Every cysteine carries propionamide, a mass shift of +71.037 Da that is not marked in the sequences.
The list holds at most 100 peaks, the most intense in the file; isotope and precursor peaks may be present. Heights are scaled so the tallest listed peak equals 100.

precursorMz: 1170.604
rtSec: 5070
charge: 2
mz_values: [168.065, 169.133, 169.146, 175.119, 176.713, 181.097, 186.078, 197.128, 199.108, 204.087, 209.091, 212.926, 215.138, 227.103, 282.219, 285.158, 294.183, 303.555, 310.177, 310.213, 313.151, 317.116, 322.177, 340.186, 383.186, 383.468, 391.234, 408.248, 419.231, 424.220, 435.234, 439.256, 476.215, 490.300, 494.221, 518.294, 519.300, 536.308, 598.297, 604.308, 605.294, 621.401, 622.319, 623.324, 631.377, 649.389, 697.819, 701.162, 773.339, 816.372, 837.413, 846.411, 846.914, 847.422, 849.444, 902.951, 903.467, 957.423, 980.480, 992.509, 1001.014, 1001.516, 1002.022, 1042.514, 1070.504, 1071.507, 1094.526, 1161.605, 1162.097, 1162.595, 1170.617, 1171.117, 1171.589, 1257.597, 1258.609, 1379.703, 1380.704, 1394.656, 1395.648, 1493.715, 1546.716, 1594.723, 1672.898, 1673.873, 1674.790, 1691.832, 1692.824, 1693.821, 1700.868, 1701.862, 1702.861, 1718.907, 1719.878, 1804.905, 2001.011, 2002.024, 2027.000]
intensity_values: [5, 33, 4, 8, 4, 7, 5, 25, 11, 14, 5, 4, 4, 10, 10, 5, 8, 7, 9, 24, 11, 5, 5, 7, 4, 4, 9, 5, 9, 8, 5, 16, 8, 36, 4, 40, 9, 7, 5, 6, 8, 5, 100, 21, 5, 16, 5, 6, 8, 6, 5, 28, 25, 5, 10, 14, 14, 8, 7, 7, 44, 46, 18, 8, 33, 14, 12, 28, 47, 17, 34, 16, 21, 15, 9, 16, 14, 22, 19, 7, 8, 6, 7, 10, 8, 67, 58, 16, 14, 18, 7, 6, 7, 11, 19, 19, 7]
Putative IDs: {"EPIPVLPTVHYNMGGIPTNYK": 0.99}
Modified residues: none
Share of listed intensity explained: 71%
Cleavages seen: 13 of 20
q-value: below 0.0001
Observed mass: 2339.193 Da
Residues the ladder does not order: E1-P2, P4-V5, P7-T8, G14-I16, P17-T18, Y20-K21
Identified fragments:
  169.133 internal PV-CO
  197.128 internal PV
  199.108 a2
  209.091 b2-H2O
  227.103 b2
  310.177 y2
  310.213 internal IPV
  313.151 internal PTN
  322.177 b3-H2O
  340.186 b3
  419.231 b4-H2O
  424.220 y3
  435.234 internal PTVH
  476.215 internal PTNY
  518.294 b5-H2O
  519.300 b5-H2O isotope
  536.308 b5
  598.297 internal PTVHY
  604.308 y5-H2O
  605.294 y5-NH3
  621.401 a6
  622.319 y5
  623.324 y5 isotope
  631.377 b6-H2O
  649.389 b6
  697.819 y12++
  837.413 y15-H2O++
  846.411 y15++
  846.914 y15++ isotope
  847.422 y15++ 2nd isotope
  849.444 y8
  902.951 y16++
  980.480 y9
  992.509 y18-NH3++
  1001.014 y18++
  1001.516 y18++ isotope
  1002.022 y18++ 2nd isotope
  1094.526 y10
  1161.605 precursor-H2O++
  1162.097 precursor-NH3++
  1162.595 precursor-NH3++ isotope
  1257.597 y11
  1258.609 y11 isotope
  1394.656 y12
  1395.648 y12 isotope
  1493.715 y13
  1674.790 y15-NH3
  1691.832 y15
  1692.824 y15 isotope
  1693.821 y15 2nd isotope
  1700.868 b16-H2O
  1701.862 b16-NH3
  1702.861 b16-NH3 isotope
  1718.907 b16
  1804.905 y16
  2001.011 y18
  2002.024 y18 isotope

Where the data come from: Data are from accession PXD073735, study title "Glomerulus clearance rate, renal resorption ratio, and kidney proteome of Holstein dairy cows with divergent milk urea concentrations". The sample originates from Bos taurus. The sample: strain: German Holstein; material: kidney cortex and medulla; medium: total mixed ration, 15% crude protein. Protease used: trypsin. The mass spectrometer used for acquisition was Q Exactive HF.